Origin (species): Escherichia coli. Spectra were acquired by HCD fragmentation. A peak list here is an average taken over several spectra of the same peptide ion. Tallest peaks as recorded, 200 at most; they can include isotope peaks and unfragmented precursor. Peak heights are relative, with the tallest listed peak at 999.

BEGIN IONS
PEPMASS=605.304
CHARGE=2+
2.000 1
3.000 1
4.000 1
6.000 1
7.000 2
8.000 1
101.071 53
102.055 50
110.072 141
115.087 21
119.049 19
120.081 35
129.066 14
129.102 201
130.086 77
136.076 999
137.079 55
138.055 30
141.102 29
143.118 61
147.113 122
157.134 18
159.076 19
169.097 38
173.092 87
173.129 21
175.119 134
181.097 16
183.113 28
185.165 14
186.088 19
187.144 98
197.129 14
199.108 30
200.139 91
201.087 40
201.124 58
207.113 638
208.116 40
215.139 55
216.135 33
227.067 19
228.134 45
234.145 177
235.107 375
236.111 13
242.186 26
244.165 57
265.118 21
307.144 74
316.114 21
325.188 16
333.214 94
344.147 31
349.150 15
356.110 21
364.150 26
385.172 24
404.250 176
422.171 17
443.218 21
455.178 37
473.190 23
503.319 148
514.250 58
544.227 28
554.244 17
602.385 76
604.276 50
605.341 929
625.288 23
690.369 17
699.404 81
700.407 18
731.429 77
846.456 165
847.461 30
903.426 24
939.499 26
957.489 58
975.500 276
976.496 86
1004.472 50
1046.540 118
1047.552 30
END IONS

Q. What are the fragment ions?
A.
- y1 +K, 147.113
- y2 +S, 234.145
- y3 +V, 333.214
- y4 +A, 404.250
- y5 +V, 503.319
- y6 +V, 602.385
- y7 +E, 731.429
- y8 +D, 846.456
- y9 +E, 975.500
- y10 +A, 1046.540
- b2 +YA, 235.107
- b3 +E, 364.150
- y1-H2O, 129.102
- y1-NH3, 130.086
- y2-H2O, 216.135
- y9-H2O, 957.489
- a2, 207.113
- AE-CO internal, 173.092
- AE internal, 201.087
- AED internal, 316.114
- DEV internal, 344.147
- DEVV internal, 443.218
- EDEV internal, 473.190
- immonium E, 102.055
- immonium Y, 136.076
- immonium Y 13C, 137.079
- a2 13C, 208.116
- b2 13C, 236.111
- y8 13C, 847.461
- y9 13C, 976.496
- y10 13C, 1047.552

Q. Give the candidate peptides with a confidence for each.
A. YAEDEVVAVSK (prob. 99%)

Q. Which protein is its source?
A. Autonomous glycyl radical cofactor (grcA, P68066), residues 38 to 48.

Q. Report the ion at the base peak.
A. Identity of m/z 136.076: immonium Y - the immonium ion of tyrosine.

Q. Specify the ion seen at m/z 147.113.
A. That's y1 at m/z 147.113, in other words the last residue (K), charge 1+.